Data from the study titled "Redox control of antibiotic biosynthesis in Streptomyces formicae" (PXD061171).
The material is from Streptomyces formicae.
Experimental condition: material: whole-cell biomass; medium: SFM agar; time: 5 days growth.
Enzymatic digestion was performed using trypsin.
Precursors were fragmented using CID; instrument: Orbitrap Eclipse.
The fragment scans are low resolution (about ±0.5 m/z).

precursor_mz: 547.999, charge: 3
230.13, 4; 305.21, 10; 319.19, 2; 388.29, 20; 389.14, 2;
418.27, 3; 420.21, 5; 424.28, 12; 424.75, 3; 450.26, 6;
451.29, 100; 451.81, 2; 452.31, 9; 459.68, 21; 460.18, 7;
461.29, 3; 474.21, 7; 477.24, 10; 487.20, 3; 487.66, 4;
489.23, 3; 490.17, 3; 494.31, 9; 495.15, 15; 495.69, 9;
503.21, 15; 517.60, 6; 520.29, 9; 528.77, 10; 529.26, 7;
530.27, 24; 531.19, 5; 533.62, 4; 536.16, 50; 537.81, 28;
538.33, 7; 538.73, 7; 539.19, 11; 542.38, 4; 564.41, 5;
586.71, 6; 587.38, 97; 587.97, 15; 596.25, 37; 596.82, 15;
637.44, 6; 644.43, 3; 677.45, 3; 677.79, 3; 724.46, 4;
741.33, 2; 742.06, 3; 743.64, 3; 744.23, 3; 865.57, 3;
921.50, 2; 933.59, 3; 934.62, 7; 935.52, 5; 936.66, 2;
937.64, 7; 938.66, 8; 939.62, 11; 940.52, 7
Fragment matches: 451.29 is y1 +K(tmtpro); 637.44 is y3 +SV; 724.46 is y4 +S; 459.68 is b6++; 503.21 is b7++ +S; 596.82 is b9++ +SV; 494.31 is b7-H2O++; 537.81 is b8-H2O++; 424.28 is b5++ or a1
ID: (tmtpro)-FPNLAASSVK(tmtpro)
Match confidence: very high
Chemical formula: C63[13C]14H126N14[15N]4O20
Calculated mass: 1640.9747 Da
Explained intensity: 29%
Bonds covered: 3 of 9
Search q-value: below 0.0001
Taxon: Streptomyces formicae